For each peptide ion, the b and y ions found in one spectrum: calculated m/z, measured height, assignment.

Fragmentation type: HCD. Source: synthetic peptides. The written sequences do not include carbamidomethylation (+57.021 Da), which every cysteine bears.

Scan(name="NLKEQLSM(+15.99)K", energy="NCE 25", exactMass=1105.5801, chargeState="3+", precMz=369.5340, ms2=[(147.113,8,"y1"),(191.094,5,"y3^2"),(228.134,4,"b2"),(247.636,5,"y4^2"),(294.148,10,"y2"),(376.186,1,"y6^2"),(381.180,100,"y3"),(440.234,47,"y7^2"),(485.272,3,"b4"),(494.264,24,"y4"),(496.776,24,"y8^2"),(613.330,6,"b5"),(622.323,5,"y5"),(751.365,13,"y6"),(879.460,1,"y7")])

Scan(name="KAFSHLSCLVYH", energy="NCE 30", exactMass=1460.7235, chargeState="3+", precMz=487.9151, ms2=[(156.077,100,"y1"),(200.139,2,"b2"),(286.153,18,"b5^2"),(319.140,52,"y2"),(342.695,7,"b6^2"),(346.165,4,"y5^2"),(347.208,1,"b3"),(386.211,9,"b7^2"),(389.681,2,"y6^2"),(418.208,12,"y3"),(434.240,2,"b4"),(446.223,4,"y7^2"),(466.226,11,"b8^2"),(514.753,18,"y8^2"),(522.768,21,"b9^2"),(531.293,10,"y4"),(558.269,12,"y9^2"),(571.299,37,"b5"),(572.303,21,"b10^2"),(631.803,20,"y10^2"),(653.834,2,"b11^2"),(667.322,43,"y11^2"),(684.383,2,"b6"),(691.323,14,"y5"),(771.415,1,"b7"),(778.355,39,"y6"),(891.439,9,"y7"),(931.445,2,"b8"),(1028.498,2,"y8"),(1044.530,3,"b9"),(1115.530,1,"y9"),(1143.598,4,"b10")])

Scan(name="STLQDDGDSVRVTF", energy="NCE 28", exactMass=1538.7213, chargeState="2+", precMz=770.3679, ms2=[(166.086,12,"y1"),(189.087,37,"b2"),(267.134,32,"y2"),(302.171,13,"b3"),(366.202,4,"y3"),(412.219,7,"y7^2"),(430.230,17,"b4"),(522.303,44,"y4"),(545.257,10,"b5"),(587.770,9,"b11^2"),(619.786,21,"y11^2"),(621.372,12,"y5"),(637.305,6,"b12^2"),(660.284,5,"b6"),(676.328,25,"y12^2"),(687.828,6,"b13^2"),(708.404,32,"y6"),(717.305,1,"b7"),(726.852,1,"y13^2"),(823.431,11,"y7"),(832.332,3,"b8"),(880.452,44,"y8"),(919.364,1,"b9"),(995.479,41,"y9"),(1018.432,1,"b10"),(1110.506,100,"y10"),(1174.533,7,"b11"),(1238.565,45,"y11"),(1273.602,9,"b12"),(1351.649,12,"y12"),(1374.650,2,"b13")])

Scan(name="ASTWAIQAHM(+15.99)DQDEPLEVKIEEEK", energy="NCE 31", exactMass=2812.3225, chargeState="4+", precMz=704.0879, ms2=[(147.113,30,"y1"),(159.076,23,"b2"),(203.103,5,"y3^2"),(276.155,38,"y2"),(388.213,3,"y6^2"),(405.198,9,"y3"),(437.748,14,"y7^2"),(446.203,10,"b4"),(502.269,9,"y8^2"),(517.241,5,"b5"),(534.241,13,"y4"),(558.811,6,"y9^2"),(607.337,95,"y10^2"),(630.325,5,"b6"),(647.325,36,"y5"),(662.310,10,"y16^3"),(671.859,17,"y11^2"),(685.990,23,"y17^3"),(723.009,31,"b19^3"),(728.676,16,"y18^3"),(766.370,63,"y19^3"),(775.420,35,"y6"),(790.049,100,"y20^3"),(793.401,6,"y13^2"),(829.420,8,"b8"),(846.732,7,"b22^3"),(852.076,39,"y21^3"),(874.488,29,"y7"),(885.758,8,"y22^3"),(992.962,12,"y16^2"),(1003.531,27,"y8"),(1028.481,20,"y17^2"),(1092.510,6,"y18^2"),(1116.615,10,"y9"),(1149.052,8,"y19^2"),(1184.570,9,"y20^2"),(1213.667,25,"y10")])

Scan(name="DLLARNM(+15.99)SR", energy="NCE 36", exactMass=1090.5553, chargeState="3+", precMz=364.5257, ms2=[(175.119,92,"y1"),(229.118,36,"b2"),(262.151,46,"y2"),(340.169,7,"y5^2"),(375.687,57,"y6^2"),(432.229,46,"y7^2"),(459.229,100,"b8^2"),(523.229,15,"y4")])

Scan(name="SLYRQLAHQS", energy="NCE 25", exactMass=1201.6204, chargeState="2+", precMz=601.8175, ms2=[(106.050,4,"y1"),(201.123,3,"b2"),(234.108,19,"y2"),(371.167,19,"y3"),(416.737,3,"b7^2"),(442.204,9,"y4"),(485.267,34,"b8^2"),(501.759,5,"y8^2"),(520.288,3,"b4"),(549.296,100,"b9^2"),(555.289,2,"y5"),(558.301,10,"y9^2"),(683.347,2,"y6"),(761.430,14,"b6"),(832.468,43,"b7"),(969.526,51,"b8")])

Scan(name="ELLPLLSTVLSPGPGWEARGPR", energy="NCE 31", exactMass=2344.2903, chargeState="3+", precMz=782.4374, ms2=[(175.119,4,"y1"),(243.134,45,"b2"),(356.218,7,"b3"),(453.271,3,"b4"),(556.331,3,"y5"),(566.355,2,"b5"),(590.305,12,"y11^2"),(633.821,17,"y12^2"),(679.439,2,"b6"),(690.363,25,"y13^2"),(739.897,12,"y14^2"),(790.421,18,"y15^2"),(833.937,59,"y16^2"),(890.479,42,"y17^2"),(947.021,13,"y18^2"),(995.547,100,"y19^2"),(1052.089,9,"y20^2")])

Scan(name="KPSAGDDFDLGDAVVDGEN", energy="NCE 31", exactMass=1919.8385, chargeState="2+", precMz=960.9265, ms2=[(133.061,48,"y1"),(226.155,13,"b2"),(262.103,17,"y2"),(313.187,4,"b3"),(319.125,22,"y3"),(384.224,7,"b4"),(434.152,36,"y4"),(441.246,2,"b5"),(467.201,8,"b9^2"),(523.743,11,"b10^2"),(533.220,54,"y5"),(552.254,5,"b11^2"),(556.273,14,"b6"),(609.767,89,"b12^2"),(632.289,10,"y6"),(645.286,65,"b13^2"),(671.299,19,"b7"),(694.820,15,"b14^2"),(703.326,2,"y7"),(744.354,3,"b15^2"),(818.353,21,"y8"),(818.368,21,"b8"),(830.378,3,"b17^2"),(933.395,51,"b9"),(988.458,3,"y10"),(1046.479,48,"b10"),(1103.485,13,"y11"),(1103.500,13,"b11"),(1218.527,39,"b12"),(1289.564,83,"b13"),(1388.633,100,"b14"),(1487.701,44,"b15"),(1602.728,10,"b16"),(1659.750,2,"b17")])

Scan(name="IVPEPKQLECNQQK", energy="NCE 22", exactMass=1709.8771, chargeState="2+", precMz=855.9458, ms2=[(147.113,2,"y1"),(213.160,3,"b2"),(636.822,13,"y10^2"),(677.304,2,"y5"),(749.870,100,"y12^2"),(782.893,1,"b13^2"),(799.404,4,"y13^2"),(806.346,9,"y6"),(919.430,1,"y7"),(1272.636,4,"y10"),(1498.732,4,"y12")])

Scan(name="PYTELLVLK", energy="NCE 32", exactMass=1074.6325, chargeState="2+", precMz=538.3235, ms2=[(147.113,29,"y1"),(260.197,29,"y2"),(261.123,36,"b2"),(359.265,18,"y3"),(362.171,9,"b3"),(472.349,10,"y4"),(491.214,12,"b4"),(585.433,13,"y5"),(604.298,16,"b5"),(714.476,16,"y6"),(717.382,22,"b6"),(815.524,100,"y7"),(978.587,55,"y8")])

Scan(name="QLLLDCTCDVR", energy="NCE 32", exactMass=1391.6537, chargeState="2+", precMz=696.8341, ms2=[(175.119,11,"y1"),(242.150,30,"b2"),(274.187,71,"y2"),(355.234,29,"b3"),(389.214,5,"y3"),(405.665,3,"y6^2"),(468.318,1,"b4"),(519.721,1,"y8^2"),(549.245,10,"y4"),(576.263,1,"y9^2"),(650.293,16,"y5"),(810.323,54,"y6"),(925.350,100,"y7"),(1038.434,78,"y8"),(1151.518,73,"y9"),(1264.602,5,"y10")])